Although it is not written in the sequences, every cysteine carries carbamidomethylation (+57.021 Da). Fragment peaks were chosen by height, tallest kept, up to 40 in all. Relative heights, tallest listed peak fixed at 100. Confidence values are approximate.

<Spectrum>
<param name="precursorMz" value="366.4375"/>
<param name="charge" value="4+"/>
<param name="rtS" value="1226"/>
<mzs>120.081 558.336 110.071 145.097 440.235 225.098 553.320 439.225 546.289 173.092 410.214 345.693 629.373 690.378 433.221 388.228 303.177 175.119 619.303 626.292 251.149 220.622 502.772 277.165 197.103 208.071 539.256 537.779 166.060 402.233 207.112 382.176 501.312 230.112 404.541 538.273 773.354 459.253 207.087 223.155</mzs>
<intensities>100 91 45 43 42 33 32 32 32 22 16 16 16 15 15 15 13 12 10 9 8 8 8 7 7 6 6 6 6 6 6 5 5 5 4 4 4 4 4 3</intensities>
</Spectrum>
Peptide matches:
  FSHSSNLHIHQR (0.99)
Chemical formula: C63H95N23O18
Calculated monoisotopic mass: 1461.7225 Da
Error: -1.1 ppm
Matched intensity: 63%
Cleavages seen: 11 of 11
Fragment annotation: {"175.119": "y1", "303.177": "y2", "440.235": "y3", "220.622": "y3++", "553.320": "y4", "277.165": "y4++", "690.378": "y5", "345.693": "y5++", "402.233": "y6++", "459.253": "y7++", "502.772": "y8++", "546.289": "y9++", "410.214": "y10+++", "439.225": "y11+++", "773.354": "b7", "537.779": "y9-NH3++", "207.112": "a2", "197.103": "int. SH-CO", "207.087": "int. SH-H2O", "223.155": "int. LH-CO", "225.098": "int. SH", "251.149": "int. LH", "110.071": "H immonium", "120.081": "F immonium"}

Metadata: The material is from Homo sapiens. For these spectra the fragmentation method was HCD.